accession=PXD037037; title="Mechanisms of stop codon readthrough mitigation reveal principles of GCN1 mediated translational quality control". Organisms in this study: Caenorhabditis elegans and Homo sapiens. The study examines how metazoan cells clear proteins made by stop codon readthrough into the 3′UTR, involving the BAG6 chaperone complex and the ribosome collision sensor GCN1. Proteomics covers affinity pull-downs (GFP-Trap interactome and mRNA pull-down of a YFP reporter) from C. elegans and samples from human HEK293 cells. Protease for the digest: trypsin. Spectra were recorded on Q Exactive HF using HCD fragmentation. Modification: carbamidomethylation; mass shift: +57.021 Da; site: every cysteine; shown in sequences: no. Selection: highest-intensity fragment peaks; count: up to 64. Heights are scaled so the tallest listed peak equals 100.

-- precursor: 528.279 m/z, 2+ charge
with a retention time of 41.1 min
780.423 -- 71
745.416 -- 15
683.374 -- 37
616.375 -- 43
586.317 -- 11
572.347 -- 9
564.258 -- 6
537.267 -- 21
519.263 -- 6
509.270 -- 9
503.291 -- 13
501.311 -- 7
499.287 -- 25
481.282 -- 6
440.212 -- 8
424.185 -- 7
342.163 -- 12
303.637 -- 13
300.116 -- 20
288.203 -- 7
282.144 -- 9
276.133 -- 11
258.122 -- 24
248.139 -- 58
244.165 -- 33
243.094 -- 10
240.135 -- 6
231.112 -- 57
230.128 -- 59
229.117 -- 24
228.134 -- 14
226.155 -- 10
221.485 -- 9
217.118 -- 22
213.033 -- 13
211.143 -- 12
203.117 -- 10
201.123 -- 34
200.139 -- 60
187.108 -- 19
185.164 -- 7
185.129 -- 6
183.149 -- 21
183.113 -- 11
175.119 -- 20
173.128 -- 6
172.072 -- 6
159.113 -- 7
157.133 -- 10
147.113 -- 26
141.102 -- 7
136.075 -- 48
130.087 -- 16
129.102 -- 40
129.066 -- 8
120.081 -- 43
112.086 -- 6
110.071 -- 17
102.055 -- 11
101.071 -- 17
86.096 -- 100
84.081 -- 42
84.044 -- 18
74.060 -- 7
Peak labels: 147.113 y1, 244.165 y2, 499.287 y5, 586.317 y6, 683.374 y7, 780.423 y8, 276.133 b2, 129.102 y1-H2O, 130.087 y1-NH3, 226.155 y2-H2O, 258.122 b2-H2O, 101.071 a1, 248.139 a2, 282.144 internal PPS, 440.212 internal PSPSA, 537.267 internal PPSPSA, 84.044 immonium Q-NH3, 84.081 immonium K-NH3, 120.081 immonium F
Top candidate: QFPPSPSAPK 99%
Modifications: none; Calculated monoisotopic mass: 1054.5447 Da; Intensity explained: 39%; Bonds covered: 6 of 9; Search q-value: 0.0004; Residues the ladder does not order: Q1-F2, P6-A8